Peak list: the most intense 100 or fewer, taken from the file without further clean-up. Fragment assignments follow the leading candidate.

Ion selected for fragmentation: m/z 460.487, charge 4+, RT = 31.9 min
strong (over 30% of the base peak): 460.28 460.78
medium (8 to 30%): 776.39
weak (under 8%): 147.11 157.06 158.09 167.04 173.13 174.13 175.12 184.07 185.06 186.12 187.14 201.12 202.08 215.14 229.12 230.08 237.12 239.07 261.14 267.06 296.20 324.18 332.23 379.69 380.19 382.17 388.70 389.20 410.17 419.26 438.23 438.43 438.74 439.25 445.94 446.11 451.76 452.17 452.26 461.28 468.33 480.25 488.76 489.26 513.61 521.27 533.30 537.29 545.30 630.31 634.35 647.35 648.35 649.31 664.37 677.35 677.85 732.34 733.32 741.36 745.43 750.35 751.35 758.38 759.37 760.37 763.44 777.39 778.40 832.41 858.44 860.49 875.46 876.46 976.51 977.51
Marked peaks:
y1 +K 147.11
y3 +GK 332.23
y4 +S 419.26
y5 +N 533.30
y6 +N 647.35
y6++ 324.18
y7 +E 776.39
y7++ 388.70
y8 +V 875.46
y8++ 438.23
y9 +T 976.51
y9++ 488.76
y10++ +L 545.30
y12++ +YT 677.35
y14+++ +GK 513.61
y15+++ +A 537.29
b2 +ND 230.08
b7 750.35
y6-NH3 630.31
y7-H2O 758.38
y7-NH3 759.37
y7-H2O++ 379.69
y8-NH3 858.44
b7-H2O 732.34
b7-NH3 733.32
a2 202.08
int. TV-CO 173.13
int. GK 186.12
int. TL-CO 187.14
int. TV 201.12
int. TL 215.14
int. VE 229.12
int. TV-CO iso1 174.13
y7++ iso1 389.20
y8++ iso1 438.74
y9++ iso1 489.26
y6 iso1 648.35
y12++ iso1 677.85
b7 iso1 751.35
y7-NH3 iso1 760.37
y7 iso1 777.39
y7 iso2 778.40
y8 iso1 876.46
y9 iso1 977.51
Candidates:
- NDAGKYTLTVENNSGKK (prob. 0.99)
Mods: none; Calculated mass: 1837.9170 Da; Explained intensity: 39%; Backbone bonds with an ion: 12 of 16; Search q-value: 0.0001; Source protein: Titin (Ttn, A2ASS6); Residues: 30210-30226; Measured neutral mass: 1837.919 Da; Stretches of unproven order: N1-D2, G4-K5, Y6-T7, G15-K16

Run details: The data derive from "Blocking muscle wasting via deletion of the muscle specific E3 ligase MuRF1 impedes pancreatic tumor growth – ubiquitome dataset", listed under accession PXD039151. organism=Mus musculus. The study asks whether the muscle-specific E3 ubiquitin ligase MuRF1 is required for muscle wasting caused by pancreatic cancer. Wild-type and MuRF1 knockout mice received orthotopic KPC pancreatic tumor cells or saline (sham), and tibialis anterior muscles were collected over tumor progression. This dataset covers the ubiquitinome, measured on pooled muscle samples per group. Conditions of this sample: material: tibialis anterior muscle (pooled); extract: diGly (K-ε-GG) ubiquitin remnant peptide enrichment. Enzyme used for proteolysis: trypsin. MS instrument: Orbitrap Fusion Lumos | fragmentation: HCD.